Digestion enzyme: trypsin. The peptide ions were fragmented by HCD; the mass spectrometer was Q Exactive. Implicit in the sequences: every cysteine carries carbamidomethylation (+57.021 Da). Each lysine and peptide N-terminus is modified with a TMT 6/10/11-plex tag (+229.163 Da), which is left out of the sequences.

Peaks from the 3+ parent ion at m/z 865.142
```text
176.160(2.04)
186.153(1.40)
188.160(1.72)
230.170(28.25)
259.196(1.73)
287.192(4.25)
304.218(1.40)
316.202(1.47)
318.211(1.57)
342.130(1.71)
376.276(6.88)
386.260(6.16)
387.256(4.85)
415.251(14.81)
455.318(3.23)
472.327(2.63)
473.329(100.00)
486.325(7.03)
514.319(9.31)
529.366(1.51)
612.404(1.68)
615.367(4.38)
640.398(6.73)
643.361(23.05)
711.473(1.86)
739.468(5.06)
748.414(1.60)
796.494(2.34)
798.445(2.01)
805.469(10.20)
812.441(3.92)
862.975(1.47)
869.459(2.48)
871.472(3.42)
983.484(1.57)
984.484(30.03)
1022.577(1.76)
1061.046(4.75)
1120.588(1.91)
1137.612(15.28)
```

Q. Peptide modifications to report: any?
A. None.

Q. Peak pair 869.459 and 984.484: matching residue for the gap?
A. With a residue mass of 115.027, aspartate (D) matches the gap of 115.025.

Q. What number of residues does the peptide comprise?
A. Its length is 18 residues.

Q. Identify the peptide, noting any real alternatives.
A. GQVEPEDPKGQVGPEDPK
Probability correct: 0.99
Lower-ranked matches: none close

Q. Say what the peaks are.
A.
473.329  y2
984.484  b7
230.170  intact tag
643.361  b4
1137.612  y9-H2O
415.251  b2
805.469  y11^2
514.319  b3
486.325  a3
376.276  y1
640.398  PKGQ internal
739.468  PKGQV internal
387.256  a2
1061.046  b16^2
615.367  a4
287.192  b1
812.441  b11^2
871.472  y6
455.318  y2-H2O
869.459  b6
259.196  a1
342.130  PED internal
748.414  b10^2
862.975  y12^2

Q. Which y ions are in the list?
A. y1, y2, y6, y11 and y12.